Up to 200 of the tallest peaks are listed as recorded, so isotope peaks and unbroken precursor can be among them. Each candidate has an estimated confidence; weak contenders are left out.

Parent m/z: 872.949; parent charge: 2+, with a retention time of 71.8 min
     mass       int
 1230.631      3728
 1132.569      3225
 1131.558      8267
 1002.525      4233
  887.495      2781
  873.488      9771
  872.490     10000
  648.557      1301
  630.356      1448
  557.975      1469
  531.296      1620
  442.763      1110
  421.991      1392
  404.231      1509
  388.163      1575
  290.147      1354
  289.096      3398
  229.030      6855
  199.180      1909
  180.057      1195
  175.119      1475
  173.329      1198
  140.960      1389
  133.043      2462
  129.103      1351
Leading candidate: ILC[Carbamidomethyl]QVEDGTVVQLDR
Est. probability: 99%
Calculated monoisotopic mass: 1743.8825 Da
Share of listed intensity explained: 49%
Observed mass: 1743.883 Da
Order not shown by the fragments: I1-Q4, G8-V10, Q12-L13
Assignments: {"133.043": "imm(C(cam))", "175.119": "y1", "199.180": "a2", "289.096": "C[Carbamidomethyl]Q internal", "290.147": "y2", "388.163": "C[Carbamidomethyl]QV internal", "531.296": "y4", "630.356": "y5", "887.495": "y8", "1002.525": "y9", "1131.558": "y10", "1132.569": "y10 M+1", "1230.631": "y11"}

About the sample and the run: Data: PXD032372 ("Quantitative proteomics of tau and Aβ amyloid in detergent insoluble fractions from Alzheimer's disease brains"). Taxonomy: Homo sapiens. Sample conditions: material: frontal cortex; clinical group: Alzheimer's disease. Enzyme used for proteolysis: trypsin. MS instrument: Orbitrap Eclipse | fragmentation: HCD.